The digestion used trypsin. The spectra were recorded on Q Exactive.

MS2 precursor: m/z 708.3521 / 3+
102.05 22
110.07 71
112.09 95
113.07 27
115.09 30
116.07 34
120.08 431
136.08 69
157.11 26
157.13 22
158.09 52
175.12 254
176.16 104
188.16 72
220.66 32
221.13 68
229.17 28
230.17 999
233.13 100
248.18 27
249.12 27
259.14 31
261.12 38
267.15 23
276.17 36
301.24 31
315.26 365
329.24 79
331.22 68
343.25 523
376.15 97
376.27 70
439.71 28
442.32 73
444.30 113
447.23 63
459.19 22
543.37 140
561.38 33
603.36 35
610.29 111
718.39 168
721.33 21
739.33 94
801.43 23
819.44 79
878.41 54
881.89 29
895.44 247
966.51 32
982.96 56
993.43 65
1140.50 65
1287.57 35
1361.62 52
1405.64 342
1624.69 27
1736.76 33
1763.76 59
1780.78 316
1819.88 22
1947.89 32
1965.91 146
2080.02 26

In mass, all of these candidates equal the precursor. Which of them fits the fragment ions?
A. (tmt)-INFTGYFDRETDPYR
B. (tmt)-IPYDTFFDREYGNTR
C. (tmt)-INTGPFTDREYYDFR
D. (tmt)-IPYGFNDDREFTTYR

B

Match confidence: high
Assigned peaks:
175.12: y1
276.17: y2
447.23: y4
610.29: y5
739.33: y6
895.44: y7
1405.64: y11
1780.78: y14
343.25: b1
603.36: b3
718.39: b4
819.44: b5
966.51: b6
157.11: y1-H2O
158.09: y1-NH3
259.14: y2-NH3
721.33: y6-H2O
878.41: y7-NH3
439.71: y7-NH3(2+)
993.43: y8-NH3
1140.50: y9-NH3
1287.57: y10-NH3
1763.76: y14-NH3
881.89: y14-H2O(2+)
801.43: b5-H2O
315.26: a1
221.13: int. TF-CO
233.13: int. PY-CO
249.12: int. TF
261.12: int. PY
376.15: int. PYD
102.05: imm. E
112.09: imm. R-NH3
120.08: imm. F
136.08: imm. Y
230.17: cleaved tag